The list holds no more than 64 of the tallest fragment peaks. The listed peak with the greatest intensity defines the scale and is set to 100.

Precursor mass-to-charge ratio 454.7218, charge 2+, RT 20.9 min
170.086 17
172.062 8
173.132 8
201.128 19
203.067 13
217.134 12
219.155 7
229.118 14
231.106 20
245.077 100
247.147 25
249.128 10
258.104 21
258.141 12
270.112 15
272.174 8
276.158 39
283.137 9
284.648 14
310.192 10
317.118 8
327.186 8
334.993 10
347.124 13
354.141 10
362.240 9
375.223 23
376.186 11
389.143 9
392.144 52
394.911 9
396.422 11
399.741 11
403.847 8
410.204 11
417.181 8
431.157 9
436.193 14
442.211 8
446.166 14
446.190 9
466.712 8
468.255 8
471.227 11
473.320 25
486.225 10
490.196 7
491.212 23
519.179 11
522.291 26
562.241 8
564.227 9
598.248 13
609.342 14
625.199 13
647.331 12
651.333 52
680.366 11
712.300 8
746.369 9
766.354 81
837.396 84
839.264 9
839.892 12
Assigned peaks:
* 258.141 = y2-H2O
* 276.158 = y2
* 375.223 = y3
* 376.186 = int EFV
* 392.144 = int DEF
* 491.212 = int DEFV
* 522.291 = y4
* 651.333 = y5
* 766.354 = y6
* 837.396 = y7
Peptide call: AADEFVEK
Confidence in the match: high
PTMs: none
Cleavages seen: 6 of 7
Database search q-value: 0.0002

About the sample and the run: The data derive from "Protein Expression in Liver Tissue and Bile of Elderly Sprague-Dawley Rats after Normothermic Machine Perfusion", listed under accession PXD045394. Sample from Rattus norvegicus. Recorded for this sample: strain: Sprague-Dawley; material: liver tissue. Digested with trypsin. Mass spectrometer: impact II.